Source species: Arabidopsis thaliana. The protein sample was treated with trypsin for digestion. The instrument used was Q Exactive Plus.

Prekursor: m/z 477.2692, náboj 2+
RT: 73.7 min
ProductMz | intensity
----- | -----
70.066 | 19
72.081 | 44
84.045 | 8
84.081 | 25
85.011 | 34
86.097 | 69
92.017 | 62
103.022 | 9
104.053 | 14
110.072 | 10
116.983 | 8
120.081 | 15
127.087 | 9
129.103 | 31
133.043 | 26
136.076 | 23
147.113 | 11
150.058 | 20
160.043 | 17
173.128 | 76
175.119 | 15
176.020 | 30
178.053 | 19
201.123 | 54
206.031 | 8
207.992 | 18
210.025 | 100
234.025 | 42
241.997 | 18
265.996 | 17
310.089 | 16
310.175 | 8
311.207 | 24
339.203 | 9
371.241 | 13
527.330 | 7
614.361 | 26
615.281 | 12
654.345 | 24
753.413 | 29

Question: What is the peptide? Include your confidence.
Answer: SLVGSSLYK (99%)

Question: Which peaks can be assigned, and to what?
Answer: 72.081 imm. V; 84.081 imm. K-NH3; 86.097 imm. L/I; 129.103 y1-H2O; 136.076 imm. Y; 147.113 y1; 173.128 a2; 201.123 b2; 310.175 y2; 339.203 b4-H2O; 654.345 y6; 753.413 y7